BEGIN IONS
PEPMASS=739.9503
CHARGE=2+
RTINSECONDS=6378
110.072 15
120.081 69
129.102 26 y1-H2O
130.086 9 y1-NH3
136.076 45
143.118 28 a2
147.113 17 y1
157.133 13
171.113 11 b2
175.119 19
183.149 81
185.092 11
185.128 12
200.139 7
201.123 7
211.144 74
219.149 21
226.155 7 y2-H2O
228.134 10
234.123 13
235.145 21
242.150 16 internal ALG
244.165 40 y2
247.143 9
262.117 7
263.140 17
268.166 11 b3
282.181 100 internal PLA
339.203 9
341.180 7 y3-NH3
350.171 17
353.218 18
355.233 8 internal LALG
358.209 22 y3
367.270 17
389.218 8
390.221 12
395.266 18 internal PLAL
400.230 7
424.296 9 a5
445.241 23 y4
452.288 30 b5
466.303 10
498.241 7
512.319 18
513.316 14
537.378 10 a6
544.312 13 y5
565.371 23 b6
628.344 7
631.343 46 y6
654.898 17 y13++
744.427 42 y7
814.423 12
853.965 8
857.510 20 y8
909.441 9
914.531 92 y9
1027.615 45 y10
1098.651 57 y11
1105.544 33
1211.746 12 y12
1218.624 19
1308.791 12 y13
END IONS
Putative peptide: AVPLALGLISVSNPK (confidence 99%)
Elemental formula: C68H119N17O19 | Theoretical neutral mass: 1477.8868 Da | Mass error: -0.5 ppm | Intensity explained: 53% | Cleavages seen: 13 of 14 | Precursor neutral mass: 1477.886 Da

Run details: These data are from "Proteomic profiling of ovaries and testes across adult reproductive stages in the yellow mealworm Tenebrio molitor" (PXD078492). Origin (species): Tenebrio molitor. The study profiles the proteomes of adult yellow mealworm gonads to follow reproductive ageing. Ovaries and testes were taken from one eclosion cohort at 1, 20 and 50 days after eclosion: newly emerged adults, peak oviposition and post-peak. Protease used: trypsin. Acquisition details: instrument Q Exactive HF, fragmentation HCD.